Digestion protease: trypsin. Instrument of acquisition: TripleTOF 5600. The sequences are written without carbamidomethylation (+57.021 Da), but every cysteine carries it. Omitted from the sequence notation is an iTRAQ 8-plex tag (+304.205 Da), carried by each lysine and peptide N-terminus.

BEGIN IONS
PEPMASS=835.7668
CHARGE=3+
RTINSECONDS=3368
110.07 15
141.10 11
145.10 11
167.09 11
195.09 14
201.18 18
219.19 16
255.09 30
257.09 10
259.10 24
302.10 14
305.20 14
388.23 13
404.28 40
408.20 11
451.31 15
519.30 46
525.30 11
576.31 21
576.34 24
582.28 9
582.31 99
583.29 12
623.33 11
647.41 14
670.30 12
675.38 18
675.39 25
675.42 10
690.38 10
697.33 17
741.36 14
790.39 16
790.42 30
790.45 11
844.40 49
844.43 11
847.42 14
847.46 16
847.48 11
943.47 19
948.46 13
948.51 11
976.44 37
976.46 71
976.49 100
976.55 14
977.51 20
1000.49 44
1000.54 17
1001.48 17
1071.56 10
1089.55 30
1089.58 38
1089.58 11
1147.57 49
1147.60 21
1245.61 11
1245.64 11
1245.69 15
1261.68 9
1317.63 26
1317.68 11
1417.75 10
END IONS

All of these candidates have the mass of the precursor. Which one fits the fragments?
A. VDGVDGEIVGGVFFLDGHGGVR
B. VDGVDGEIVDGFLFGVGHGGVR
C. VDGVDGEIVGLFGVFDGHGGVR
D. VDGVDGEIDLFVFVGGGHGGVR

Option C. Matches (b and y ions) = 14 for A, 12 for B, 18 for C and 12 for D.

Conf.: 0.99
Fragment matches:
- 388.23: y4
- 525.30: y5
- 582.31: y6
- 697.33: y7
- 844.40: y8
- 943.47: y9
- 1000.49: y10
- 1147.57: y11
- 1317.68: y13
- 404.28: b1
- 519.30: b2
- 576.34: b3
- 675.39: b4
- 790.42: b5
- 847.46: b6
- 976.49: b7
- 1089.58: b8
- 1245.64: b10
- 1071.56: b8-H2O
- 167.09: GH-CO internal
- 195.09: GH internal
- 302.10: DGE internal
- 110.07: Imm-H